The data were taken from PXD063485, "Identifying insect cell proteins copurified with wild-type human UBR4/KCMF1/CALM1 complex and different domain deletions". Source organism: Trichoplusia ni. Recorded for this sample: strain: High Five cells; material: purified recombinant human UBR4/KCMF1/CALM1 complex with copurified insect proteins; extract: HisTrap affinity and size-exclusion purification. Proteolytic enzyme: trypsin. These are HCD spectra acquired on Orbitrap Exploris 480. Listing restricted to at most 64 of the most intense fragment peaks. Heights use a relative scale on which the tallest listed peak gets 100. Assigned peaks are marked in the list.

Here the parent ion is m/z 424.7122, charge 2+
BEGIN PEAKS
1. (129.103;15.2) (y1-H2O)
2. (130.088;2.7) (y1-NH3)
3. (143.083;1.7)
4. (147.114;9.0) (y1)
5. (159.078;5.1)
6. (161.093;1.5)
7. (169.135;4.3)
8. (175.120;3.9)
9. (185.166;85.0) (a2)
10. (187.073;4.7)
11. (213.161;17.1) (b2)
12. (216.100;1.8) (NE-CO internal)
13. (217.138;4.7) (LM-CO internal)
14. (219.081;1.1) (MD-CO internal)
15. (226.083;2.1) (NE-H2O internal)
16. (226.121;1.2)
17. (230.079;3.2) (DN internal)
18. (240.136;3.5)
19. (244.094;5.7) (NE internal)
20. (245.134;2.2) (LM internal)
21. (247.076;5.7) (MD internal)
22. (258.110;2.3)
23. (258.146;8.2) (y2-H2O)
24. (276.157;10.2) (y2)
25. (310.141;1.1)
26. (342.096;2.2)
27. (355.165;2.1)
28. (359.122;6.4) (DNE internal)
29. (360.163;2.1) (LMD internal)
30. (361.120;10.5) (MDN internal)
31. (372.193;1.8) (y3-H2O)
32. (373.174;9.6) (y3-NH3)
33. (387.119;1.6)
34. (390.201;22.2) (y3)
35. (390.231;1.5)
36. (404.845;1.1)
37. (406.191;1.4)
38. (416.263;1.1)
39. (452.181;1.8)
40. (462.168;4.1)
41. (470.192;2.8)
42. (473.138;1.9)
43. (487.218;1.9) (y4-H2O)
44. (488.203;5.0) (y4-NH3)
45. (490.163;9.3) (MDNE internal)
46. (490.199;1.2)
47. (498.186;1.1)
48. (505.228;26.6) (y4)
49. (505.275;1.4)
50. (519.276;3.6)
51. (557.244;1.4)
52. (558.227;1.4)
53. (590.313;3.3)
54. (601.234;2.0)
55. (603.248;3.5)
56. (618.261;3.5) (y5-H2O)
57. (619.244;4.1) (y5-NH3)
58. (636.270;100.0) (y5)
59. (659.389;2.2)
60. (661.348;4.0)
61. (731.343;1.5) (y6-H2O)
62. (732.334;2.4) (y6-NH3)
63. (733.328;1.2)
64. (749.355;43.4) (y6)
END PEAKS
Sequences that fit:
- VLMDNEK, very strong
Modifications: none
Monoisotopic mass: 847.4110 Da
Intensity explained: 85%
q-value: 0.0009
Source protein: Cyclin-dependent kinase 9 (LOC113505617, A0A7E5WUI6)
Position in protein: 77-83
Organism: Trichoplusia ni
Precursor neutral mass: 847.410 Da
Residues whose order the peaks leave open: none